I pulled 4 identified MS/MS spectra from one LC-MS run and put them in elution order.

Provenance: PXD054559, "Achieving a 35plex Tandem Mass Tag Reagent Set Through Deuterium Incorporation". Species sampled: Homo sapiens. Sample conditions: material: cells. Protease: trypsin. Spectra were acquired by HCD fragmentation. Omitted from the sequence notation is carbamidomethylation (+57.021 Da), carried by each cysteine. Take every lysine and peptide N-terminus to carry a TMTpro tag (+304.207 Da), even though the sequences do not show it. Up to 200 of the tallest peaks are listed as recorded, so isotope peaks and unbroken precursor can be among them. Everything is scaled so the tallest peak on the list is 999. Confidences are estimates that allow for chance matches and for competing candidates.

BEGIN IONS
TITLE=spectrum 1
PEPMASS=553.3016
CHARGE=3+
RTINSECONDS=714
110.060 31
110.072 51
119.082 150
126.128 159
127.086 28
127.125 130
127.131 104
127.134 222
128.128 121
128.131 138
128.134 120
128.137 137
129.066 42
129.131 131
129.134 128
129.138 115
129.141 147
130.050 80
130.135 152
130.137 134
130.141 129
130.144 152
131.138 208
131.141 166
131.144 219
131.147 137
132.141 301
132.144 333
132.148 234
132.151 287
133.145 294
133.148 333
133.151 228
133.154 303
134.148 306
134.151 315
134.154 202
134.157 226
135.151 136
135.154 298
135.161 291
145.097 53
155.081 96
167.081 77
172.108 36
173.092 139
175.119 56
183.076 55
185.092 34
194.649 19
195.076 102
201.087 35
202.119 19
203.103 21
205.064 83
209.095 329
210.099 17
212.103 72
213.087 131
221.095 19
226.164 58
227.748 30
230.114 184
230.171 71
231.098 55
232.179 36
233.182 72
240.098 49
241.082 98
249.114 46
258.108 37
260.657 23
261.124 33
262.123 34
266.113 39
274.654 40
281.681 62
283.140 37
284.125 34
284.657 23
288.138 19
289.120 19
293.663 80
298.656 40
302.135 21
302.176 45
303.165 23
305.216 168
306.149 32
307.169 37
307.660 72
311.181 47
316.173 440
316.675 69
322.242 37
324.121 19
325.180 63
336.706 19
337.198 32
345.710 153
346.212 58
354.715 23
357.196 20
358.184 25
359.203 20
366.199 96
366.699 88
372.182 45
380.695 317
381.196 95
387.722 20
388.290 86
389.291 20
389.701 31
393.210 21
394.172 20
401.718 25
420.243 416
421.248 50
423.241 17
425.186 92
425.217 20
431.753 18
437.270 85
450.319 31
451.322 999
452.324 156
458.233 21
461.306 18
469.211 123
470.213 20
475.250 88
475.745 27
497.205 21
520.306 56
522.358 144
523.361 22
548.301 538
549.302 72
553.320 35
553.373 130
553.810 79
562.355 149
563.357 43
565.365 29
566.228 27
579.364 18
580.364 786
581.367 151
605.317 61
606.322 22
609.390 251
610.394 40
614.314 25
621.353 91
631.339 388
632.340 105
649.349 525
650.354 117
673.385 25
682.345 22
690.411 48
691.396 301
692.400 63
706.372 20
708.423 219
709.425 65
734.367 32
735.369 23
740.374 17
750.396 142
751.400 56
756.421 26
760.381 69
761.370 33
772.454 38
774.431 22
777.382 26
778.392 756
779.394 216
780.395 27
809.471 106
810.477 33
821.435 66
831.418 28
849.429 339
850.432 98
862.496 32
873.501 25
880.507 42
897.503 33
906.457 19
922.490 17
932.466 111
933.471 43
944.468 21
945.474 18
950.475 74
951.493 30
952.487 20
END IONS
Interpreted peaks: 126.128: reporter | 127.125: reporter | 127.131: reporter | 127.134: reporter | 128.128: reporter | 128.131: reporter | 128.134: reporter | 128.137: reporter | 129.131: reporter | 129.134: reporter | 129.138: reporter | 129.141: reporter | 130.135: reporter | 130.137: reporter | 130.141: reporter | 130.144: reporter | 131.138: reporter | 131.141: reporter | 131.144: reporter | 131.147: reporter | 132.141: reporter | 132.144: reporter | 132.148: reporter | 132.151: reporter | 133.145: reporter | 133.148: reporter | 133.151: reporter | 133.154: reporter | 134.148: reporter | 134.151: reporter | 134.154: reporter | 134.157: reporter | 135.151: reporter | 135.154: reporter | 135.161: reporter | 145.097: AT-CO internal | 155.081: AT-H2O internal | 173.092: AT internal | 183.076: EA-H2O internal | 201.087: EA internal | 202.119: QT-CO internal | 203.103: TE-CO internal | 212.103: QT-H2O internal | 213.087: TE-H2O internal | 226.164: y1 2+ | 230.114: QT internal | 231.098: TE internal | 240.098: QE-H2O internal | 258.108: QE internal | 281.681: y2-H2O 2+ | 284.125: TEA-H2O internal | 302.135: TEA internal | 305.216: intact tag | 345.710: y3-H2O 2+ | 346.212: y3-H2O 2+ isotope | 354.715: y3 2+ | 420.243: b1 | 421.248: b1 isotope | 431.753: y5-H2O 2+ | 451.322: y1 | 452.324: y1 isotope | 520.306: a2 | 548.301: b2 | 549.302: b2 isotope | 562.355: y2-H2O | 563.357: y2-H2O isotope | 580.364: y2 | 581.367: y2 isotope | 621.353: a3 | 631.339: b3-H2O | 632.340: b3-H2O isotope | 649.349: b3 | 650.354: b3 isotope | 690.411: y3-H2O | 691.396: y3-NH3 | 692.400: y3-NH3 isotope | 708.423: y3 | 709.425: y3 isotope | 750.396: a4 | 751.400: a4 isotope | 760.381: b4-H2O | 761.370: b4-NH3 | 778.392: b4 | 779.394: b4 isotope | 780.395: b4 2nd isotope | 809.471: y4 | 810.477: y4 isotope | 821.435: a5 | 831.418: b5-H2O | 849.429: b5 | 850.432: b5 isotope | 862.496: y5-H2O | 880.507: y5 | 932.466: b6-H2O | 933.471: b6-H2O isotope | 950.475: b6
Assignment: DQTEATQEK
P(correct): 0.99
Theoretical neutral mass: 1656.8816 Da
Matched intensity: 74%
Protein's organism: Homo sapiens
Precursor neutral mass: 1656.883 Da

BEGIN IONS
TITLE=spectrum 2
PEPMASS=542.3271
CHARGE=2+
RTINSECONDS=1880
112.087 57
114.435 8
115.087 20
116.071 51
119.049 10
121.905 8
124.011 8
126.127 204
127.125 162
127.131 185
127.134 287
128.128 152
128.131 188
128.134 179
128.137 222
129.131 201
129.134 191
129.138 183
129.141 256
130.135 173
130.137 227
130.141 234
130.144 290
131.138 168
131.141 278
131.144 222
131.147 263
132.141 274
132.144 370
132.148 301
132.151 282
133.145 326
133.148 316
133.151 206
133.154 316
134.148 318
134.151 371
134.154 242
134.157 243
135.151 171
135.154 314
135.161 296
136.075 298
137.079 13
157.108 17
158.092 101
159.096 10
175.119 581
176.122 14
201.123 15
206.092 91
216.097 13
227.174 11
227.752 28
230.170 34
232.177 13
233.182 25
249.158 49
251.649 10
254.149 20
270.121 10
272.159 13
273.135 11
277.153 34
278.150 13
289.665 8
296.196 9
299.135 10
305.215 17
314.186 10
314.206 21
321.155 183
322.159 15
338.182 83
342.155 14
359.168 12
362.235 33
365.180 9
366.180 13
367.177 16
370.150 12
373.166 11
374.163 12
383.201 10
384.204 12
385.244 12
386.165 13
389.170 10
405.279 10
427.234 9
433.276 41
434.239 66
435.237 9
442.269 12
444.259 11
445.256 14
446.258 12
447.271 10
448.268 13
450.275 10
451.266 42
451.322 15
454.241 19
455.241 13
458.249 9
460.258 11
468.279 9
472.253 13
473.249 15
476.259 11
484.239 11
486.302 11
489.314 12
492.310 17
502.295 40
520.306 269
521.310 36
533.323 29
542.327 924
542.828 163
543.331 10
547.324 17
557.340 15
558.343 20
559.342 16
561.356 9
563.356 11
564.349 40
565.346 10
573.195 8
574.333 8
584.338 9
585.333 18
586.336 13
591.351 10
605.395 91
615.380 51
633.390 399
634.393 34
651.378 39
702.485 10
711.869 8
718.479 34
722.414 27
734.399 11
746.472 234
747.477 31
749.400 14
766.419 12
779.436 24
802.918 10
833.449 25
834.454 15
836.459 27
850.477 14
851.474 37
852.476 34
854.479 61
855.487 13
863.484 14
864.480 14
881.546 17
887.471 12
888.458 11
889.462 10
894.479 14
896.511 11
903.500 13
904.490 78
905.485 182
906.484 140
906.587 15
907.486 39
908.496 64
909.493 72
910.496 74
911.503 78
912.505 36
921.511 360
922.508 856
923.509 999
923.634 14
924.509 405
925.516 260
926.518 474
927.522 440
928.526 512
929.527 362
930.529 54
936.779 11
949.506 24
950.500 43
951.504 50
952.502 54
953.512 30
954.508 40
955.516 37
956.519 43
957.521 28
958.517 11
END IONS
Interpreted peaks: 112.087: R-NH3 immonium | 126.127: reporter | 127.125: reporter | 127.131: reporter | 127.134: reporter | 128.128: reporter | 128.131: reporter | 128.134: reporter | 128.137: reporter | 129.131: reporter | 129.134: reporter | 129.138: reporter | 129.141: reporter | 130.135: reporter | 130.137: reporter | 130.141: reporter | 130.144: reporter | 131.138: reporter | 131.141: reporter | 131.144: reporter | 131.147: reporter | 132.141: reporter | 132.144: reporter | 132.148: reporter | 132.151: reporter | 133.145: reporter | 133.148: reporter | 133.151: reporter | 133.154: reporter | 134.148: reporter | 134.151: reporter | 134.154: reporter | 134.157: reporter | 135.151: reporter | 135.154: reporter | 135.161: reporter | 136.075: Y immonium | 137.079: Y immonium isotope | 157.108: y1-H2O | 158.092: y1-NH3 | 159.096: y1-NH3 isotope | 175.119: y1 | 176.122: y1 isotope | 254.149: ASL-H2O internal | 272.159: ASL internal | 296.196: SLL-H2O internal | 305.215: intact tag | 314.206: SLL internal | 321.155: y2-NH3 | 322.159: y2-NH3 isotope | 338.182: y2 | 362.235: b1 | 385.244: ASLL internal | 405.279: a2 | 433.276: b2 | 434.239: y3-NH3 | 451.266: y3 | 492.310: a3 | 502.295: b3-H2O | 520.306: b3 | 521.310: b3 isotope | 533.323: precursor-H2O 2+ | 542.327: precursor 2+ | 542.828: precursor 2+ isotope | 543.331: precursor 2+ 2nd isotope | 547.324: y4-NH3 | 564.349: y4 | 605.395: a4 | 615.380: b4-H2O | 633.390: b4 | 634.393: b4 isotope | 651.378: y5 | 718.479: a5 | 722.414: y6 | 746.472: b5 | 747.477: b5 isotope
Assignment: GASLLYR
P(correct): 0.90
Also possible: GASLIYR - 0.10
The sequence fits with Ile and with Leu.
Theoretical neutral mass: 1082.6409 Da
Matched intensity: 63%
Precursor neutral mass: 1082.640 Da

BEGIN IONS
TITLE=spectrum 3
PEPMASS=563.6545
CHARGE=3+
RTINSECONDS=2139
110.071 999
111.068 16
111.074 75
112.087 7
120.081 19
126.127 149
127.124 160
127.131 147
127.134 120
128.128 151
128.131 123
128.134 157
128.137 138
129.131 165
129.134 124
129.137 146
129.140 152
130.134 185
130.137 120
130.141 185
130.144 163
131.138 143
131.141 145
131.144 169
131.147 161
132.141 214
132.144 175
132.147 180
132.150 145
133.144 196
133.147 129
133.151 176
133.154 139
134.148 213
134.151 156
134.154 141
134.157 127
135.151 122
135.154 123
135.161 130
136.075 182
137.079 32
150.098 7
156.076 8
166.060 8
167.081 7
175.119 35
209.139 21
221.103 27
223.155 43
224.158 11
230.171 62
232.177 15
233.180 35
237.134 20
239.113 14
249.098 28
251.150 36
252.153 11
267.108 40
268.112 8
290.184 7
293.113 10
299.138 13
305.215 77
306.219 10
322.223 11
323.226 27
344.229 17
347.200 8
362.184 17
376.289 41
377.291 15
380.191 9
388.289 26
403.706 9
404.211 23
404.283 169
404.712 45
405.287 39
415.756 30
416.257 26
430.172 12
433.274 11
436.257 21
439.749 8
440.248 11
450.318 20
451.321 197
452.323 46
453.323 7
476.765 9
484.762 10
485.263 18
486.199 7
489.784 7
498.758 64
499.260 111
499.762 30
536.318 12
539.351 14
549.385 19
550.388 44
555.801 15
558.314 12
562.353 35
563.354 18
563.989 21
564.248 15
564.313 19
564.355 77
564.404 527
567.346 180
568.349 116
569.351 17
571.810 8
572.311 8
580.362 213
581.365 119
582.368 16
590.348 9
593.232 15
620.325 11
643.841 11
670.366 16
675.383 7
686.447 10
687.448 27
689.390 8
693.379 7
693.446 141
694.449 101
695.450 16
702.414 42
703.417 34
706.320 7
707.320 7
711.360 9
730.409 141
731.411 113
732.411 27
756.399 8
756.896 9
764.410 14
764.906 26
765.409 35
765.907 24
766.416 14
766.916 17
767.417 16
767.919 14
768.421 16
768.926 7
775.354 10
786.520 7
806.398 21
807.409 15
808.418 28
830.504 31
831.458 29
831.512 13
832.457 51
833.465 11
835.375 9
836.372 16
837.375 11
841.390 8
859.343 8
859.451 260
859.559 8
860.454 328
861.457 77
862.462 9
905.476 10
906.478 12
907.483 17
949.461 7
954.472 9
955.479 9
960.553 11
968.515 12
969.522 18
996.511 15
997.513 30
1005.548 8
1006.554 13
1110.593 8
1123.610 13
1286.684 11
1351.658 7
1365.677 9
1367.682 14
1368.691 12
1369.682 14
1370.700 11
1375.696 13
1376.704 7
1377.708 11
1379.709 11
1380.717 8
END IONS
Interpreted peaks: 110.071: H immonium | 111.074: H immonium isotope | 126.127: reporter | 127.124: reporter | 127.131: reporter | 127.134: reporter | 128.128: reporter | 128.131: reporter | 128.134: reporter | 128.137: reporter | 129.131: reporter | 129.134: reporter | 129.137: reporter | 129.140: reporter | 130.134: reporter | 130.137: reporter | 130.141: reporter | 130.144: reporter | 131.138: reporter | 131.141: reporter | 131.144: reporter | 131.147: reporter | 132.141: reporter | 132.144: reporter | 132.147: reporter | 132.150: reporter | 133.144: reporter | 133.147: reporter | 133.151: reporter | 133.154: reporter | 134.148: reporter | 134.151: reporter | 134.154: reporter | 134.157: reporter | 135.151: reporter | 135.154: reporter | 135.161: reporter | 136.075: Y immonium | 137.079: Y immonium isotope | 223.155: HL-CO internal | 224.158: HL-CO internal isotope | 239.113: EH-CO internal | 249.098: EH-H2O internal | 251.150: HL internal | 252.153: HL internal isotope | 267.108: EH internal | 268.112: EH internal isotope | 293.113: YE internal | 305.215: intact tag | 306.219: intact tag isotope | 362.184: EHL-H2O internal | 376.289: a1 | 377.291: a1 isotope | 380.191: EHL internal | 404.283: b1 | 405.287: b1 isotope | 415.756: y4 2+ | 416.257: y4 2+ isotope | 430.172: YEH internal | 451.321: y1 | 452.323: y1 isotope | 453.323: y1 2nd isotope | 498.758: b5 2+ | 539.351: a2 | 562.353: y2-H2O | 563.354: y2-H2O isotope | 567.346: b2 | 568.349: b2 isotope | 569.351: b2 2nd isotope | 580.362: y2 | 581.365: y2 isotope | 582.368: y2 2nd isotope | 593.232: YYEH internal | 693.446: y3 | 694.449: y3 isotope | 695.450: y3 2nd isotope | 702.414: a3 | 703.417: a3 isotope | 730.409: b3 | 731.411: b3 isotope | 732.411: b3 2nd isotope | 830.504: y4 | 831.458: a4 | 831.512: y4 isotope | 859.451: b4 | 968.515: a5 | 996.511: b5
Assignment: VYYEHLEK
P(correct): 0.99
Theoretical neutral mass: 1687.9431 Da
Matched intensity: 77%
Protein's organism: Homo sapiens
Precursor neutral mass: 1687.942 Da

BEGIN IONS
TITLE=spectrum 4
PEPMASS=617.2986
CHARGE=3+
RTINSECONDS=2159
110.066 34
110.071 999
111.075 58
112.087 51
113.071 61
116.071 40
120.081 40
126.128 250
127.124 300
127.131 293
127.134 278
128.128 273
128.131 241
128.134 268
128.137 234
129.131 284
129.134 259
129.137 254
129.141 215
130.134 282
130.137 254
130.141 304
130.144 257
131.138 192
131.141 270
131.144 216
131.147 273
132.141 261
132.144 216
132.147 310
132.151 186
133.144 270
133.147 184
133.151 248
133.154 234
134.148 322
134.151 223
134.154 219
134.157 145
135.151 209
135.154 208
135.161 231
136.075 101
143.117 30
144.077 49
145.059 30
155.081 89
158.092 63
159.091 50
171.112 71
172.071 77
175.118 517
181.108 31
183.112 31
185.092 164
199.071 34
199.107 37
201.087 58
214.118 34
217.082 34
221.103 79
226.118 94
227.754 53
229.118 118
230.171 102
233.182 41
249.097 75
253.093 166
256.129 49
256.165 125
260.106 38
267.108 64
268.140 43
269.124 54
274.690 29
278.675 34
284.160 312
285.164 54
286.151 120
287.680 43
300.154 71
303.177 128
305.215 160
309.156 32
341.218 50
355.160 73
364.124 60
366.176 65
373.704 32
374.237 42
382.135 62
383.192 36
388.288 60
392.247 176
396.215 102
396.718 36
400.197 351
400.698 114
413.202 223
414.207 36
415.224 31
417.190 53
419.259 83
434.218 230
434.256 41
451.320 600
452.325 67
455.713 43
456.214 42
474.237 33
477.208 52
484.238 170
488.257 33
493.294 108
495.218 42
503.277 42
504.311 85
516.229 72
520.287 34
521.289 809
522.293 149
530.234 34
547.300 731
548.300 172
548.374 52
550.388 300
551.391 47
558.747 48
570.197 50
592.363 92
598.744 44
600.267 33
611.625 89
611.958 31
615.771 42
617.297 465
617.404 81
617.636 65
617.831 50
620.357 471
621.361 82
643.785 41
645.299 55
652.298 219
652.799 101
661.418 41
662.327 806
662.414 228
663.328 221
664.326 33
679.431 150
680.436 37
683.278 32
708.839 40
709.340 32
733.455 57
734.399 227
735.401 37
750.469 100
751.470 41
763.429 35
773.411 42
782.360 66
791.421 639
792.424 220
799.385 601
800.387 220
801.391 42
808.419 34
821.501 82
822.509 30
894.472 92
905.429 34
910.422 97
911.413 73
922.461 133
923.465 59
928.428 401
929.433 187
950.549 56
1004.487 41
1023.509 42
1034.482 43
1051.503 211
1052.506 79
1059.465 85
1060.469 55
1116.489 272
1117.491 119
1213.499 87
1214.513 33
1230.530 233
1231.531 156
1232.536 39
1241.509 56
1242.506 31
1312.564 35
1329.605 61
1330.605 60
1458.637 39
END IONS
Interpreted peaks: 110.071: H immonium | 111.075: H immonium isotope | 112.087: R-NH3 immonium | 126.128: reporter | 127.124: reporter | 127.131: reporter | 127.134: reporter | 128.128: reporter | 128.131: reporter | 128.134: reporter | 128.137: reporter | 129.131: reporter | 129.134: reporter | 129.137: reporter | 129.141: reporter | 130.134: reporter | 130.137: reporter | 130.141: reporter | 130.144: reporter | 131.138: reporter | 131.141: reporter | 131.144: reporter | 131.147: reporter | 132.141: reporter | 132.144: reporter | 132.147: reporter | 132.151: reporter | 133.144: reporter | 133.147: reporter | 133.151: reporter | 133.154: reporter | 134.148: reporter | 134.151: reporter | 134.154: reporter | 134.157: reporter | 135.151: reporter | 135.154: reporter | 135.161: reporter | 144.077: NG-CO internal | 158.092: y1-NH3 | 172.071: NG internal | 175.118: y1 | 214.118: VN internal | 229.118: EV internal | 249.097: EH-H2O internal | 253.093: HD internal | 260.106: MQ internal | 267.108: EH internal | 285.164: y2-H2O | 286.151: y2-NH3 | 303.177: y2 | 305.215: intact tag | 364.124: EHD-H2O internal | 366.176: HDL internal | 382.135: EHD internal | 392.247: b1 | 400.197: y6 2+ | 400.698: y6 2+ isotope | 417.190: y3-NH3 | 434.218: y3 | 455.713: y7-H2O 2+ | 456.214: y7-H2O 2+ isotope | 493.294: a2 | 495.218: EHDL internal | 503.277: b2-H2O | 521.289: b2 | 522.293: b2 isotope | 530.234: y8 2+ | 547.300: y4 | 548.300: y4 isotope | 558.747: y9 2+ | 592.363: a3 | 611.625: precursor-NH3 3+ | 611.958: precursor-NH3 3+ isotope | 617.297: precursor 3+ | 617.636: precursor 3+ isotope | 620.357: b3 | 621.361: b3 isotope | 643.785: b9-NH3 2+ | 645.299: y5-NH3 | 652.298: b9 2+ | 652.799: b9 2+ isotope | 662.327: y5 | 663.328: y5 isotope | 664.326: y5 2nd isotope | 708.839: b10 2+ | 709.340: b10 2+ isotope | 734.399: b4 | 735.401: b4 isotope | 763.429: a5 | 773.411: b5-H2O | 782.360: y6-NH3 | 791.421: b5 | 792.424: b5 isotope | 799.385: y6 | 800.387: y6 isotope | 801.391: y6 2nd isotope | 894.472: a6 | 905.429: b6-NH3 | 910.422: y7-H2O | 922.461: b6 | 923.465: b6 isotope | 928.428: y7 | 929.433: y7 isotope | 1023.509: a7 | 1034.482: b7-NH3 | 1051.503: b7 | 1052.506: b7 isotope | 1059.465: y8 | 1060.469: y8 isotope | 1116.489: y9 | 1117.491: y9 isotope | 1213.499: y10-NH3 | 1230.530: y10 | 1231.531: y10 isotope | 1232.536: y10 2nd isotope | 1312.564: y11-NH3 | 1329.605: y11 | 1330.605: y11 isotope | 1458.637: y12
Assignment: SEVNGMEHDLMQR
P(correct): 0.99
Theoretical neutral mass: 1848.8783 Da
Matched intensity: 79%
Protein's organism: Homo sapiens
Precursor neutral mass: 1848.874 Da